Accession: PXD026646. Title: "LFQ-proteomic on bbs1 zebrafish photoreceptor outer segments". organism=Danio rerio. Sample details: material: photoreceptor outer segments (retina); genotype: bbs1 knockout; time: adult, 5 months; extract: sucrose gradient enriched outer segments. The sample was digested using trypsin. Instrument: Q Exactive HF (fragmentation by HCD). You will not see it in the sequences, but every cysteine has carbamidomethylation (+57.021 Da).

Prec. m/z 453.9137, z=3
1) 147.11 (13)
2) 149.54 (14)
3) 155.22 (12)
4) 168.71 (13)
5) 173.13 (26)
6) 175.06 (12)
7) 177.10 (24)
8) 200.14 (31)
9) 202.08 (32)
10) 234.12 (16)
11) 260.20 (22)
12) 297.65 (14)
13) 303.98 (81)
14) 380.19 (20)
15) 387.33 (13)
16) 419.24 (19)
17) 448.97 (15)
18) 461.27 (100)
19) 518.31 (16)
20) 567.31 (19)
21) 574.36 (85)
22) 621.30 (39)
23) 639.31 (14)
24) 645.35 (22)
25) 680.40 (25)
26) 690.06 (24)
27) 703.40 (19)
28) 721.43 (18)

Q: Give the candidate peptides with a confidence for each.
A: LEHASTFLSNLK
Conf.: 99%
Close rivals: nothing close

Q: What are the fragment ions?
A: 147.11 is y1, 202.08 is SN internal, 260.20 is y2, 380.19 is b3, 461.27 is y4, 574.36 is y5, 621.30 is b6-H2O, 639.31 is b6, 721.43 is y6